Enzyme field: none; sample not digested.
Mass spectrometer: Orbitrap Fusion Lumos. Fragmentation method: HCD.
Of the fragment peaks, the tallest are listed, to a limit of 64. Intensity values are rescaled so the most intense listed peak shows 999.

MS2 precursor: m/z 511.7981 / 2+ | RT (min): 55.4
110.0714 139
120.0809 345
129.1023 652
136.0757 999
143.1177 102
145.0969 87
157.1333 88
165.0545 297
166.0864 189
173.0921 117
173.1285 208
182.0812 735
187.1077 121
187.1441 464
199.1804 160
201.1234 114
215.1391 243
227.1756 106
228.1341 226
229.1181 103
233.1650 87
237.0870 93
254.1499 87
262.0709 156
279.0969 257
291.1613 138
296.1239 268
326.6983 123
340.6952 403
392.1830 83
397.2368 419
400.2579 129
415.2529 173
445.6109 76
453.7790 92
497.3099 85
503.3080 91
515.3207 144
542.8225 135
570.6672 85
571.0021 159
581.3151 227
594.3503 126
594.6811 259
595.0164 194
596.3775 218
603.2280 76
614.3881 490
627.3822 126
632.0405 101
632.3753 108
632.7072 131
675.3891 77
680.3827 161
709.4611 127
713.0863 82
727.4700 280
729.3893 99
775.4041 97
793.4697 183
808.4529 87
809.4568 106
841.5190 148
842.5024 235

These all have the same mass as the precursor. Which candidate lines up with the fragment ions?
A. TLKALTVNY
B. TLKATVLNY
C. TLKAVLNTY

B, TLKATVLNY.

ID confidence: 99%
Fragment matches: 182.0812 = y1 | 296.1239 = y2 | 808.4529 = y7 | 215.1391 = b2 | 515.3207 = b5 | 614.3881 = b6 | 727.4700 = b7 | 841.5190 = b8 | 279.0969 = y2-NH3 | 392.1830 = y3-NH3 | 497.3099 = b5-H2O | 596.3775 = b6-H2O | 709.4611 = b7-H2O | 187.1441 = a2 | 145.0969 = internal AT-CO | 173.0921 = internal AT | 173.1285 = internal TV-CO | 201.1234 = internal TV | 228.1341 = internal LN | 400.2579 = internal KATV | 136.0757 = Imm-Y